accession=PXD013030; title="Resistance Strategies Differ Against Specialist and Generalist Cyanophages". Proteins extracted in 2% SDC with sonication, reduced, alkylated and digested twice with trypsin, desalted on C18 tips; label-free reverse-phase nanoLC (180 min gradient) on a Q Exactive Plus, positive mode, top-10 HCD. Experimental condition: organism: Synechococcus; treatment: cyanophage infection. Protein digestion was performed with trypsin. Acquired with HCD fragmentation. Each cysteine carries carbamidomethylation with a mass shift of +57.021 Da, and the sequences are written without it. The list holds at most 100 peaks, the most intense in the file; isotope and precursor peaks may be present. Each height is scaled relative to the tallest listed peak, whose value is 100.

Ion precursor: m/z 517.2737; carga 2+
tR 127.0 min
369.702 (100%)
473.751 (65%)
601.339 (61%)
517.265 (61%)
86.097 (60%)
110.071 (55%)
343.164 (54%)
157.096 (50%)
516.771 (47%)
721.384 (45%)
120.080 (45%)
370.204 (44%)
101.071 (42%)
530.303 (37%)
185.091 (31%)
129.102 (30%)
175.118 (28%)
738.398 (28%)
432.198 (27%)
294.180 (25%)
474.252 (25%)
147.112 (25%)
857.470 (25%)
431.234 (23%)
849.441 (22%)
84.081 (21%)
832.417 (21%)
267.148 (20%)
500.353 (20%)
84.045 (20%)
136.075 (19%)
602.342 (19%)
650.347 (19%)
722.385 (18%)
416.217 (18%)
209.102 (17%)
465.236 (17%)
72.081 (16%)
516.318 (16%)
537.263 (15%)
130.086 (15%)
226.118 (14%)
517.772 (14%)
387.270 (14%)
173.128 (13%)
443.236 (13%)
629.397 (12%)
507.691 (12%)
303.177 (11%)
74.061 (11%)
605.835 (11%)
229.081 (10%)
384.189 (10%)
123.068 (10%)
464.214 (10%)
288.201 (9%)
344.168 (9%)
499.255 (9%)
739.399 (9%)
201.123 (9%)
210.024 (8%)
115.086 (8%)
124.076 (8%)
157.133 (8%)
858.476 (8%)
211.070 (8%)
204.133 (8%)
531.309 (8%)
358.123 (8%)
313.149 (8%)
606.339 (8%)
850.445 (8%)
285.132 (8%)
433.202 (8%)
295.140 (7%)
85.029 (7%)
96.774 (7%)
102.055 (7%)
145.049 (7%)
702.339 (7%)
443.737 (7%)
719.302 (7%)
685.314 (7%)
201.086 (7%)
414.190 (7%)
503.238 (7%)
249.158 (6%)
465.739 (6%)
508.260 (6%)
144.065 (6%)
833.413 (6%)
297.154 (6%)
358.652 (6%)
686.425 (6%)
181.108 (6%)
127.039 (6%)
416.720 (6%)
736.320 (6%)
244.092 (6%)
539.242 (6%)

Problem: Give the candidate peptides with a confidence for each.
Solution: SPQALNEFK - 0.90

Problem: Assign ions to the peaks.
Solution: 84.045: E-H2O immonium, 84.081: K-NH3 immonium, 86.097: L/I immonium, 101.071: Q immonium, 102.055: E immonium, 120.080: F immonium, 129.102: y1-H2O, 130.086: y1-NH3, 147.112: y1, 157.096: a2, 185.091: b2, 294.180: y2, 295.140: b3-H2O, 297.154: int. PQA, 313.149: b3, 384.189: b4, 416.217: y7-H2O^2, 416.720: y7-H2O^2 M+1, 465.236: y8-NH3^2, 465.739: y8-NH3^2 M+1, 473.751: y8^2, 474.252: y8^2 M+1, 508.260: precursor-H2O^2, 517.265: precursor^2, 537.263: y4, 650.347: y5, 721.384: y6, 722.385: y6 M+1, 832.417: y7-NH3, 849.441: y7, 850.445: y7 M+1

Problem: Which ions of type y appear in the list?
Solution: y1, y2, y4, y5, y6, y7 and y8.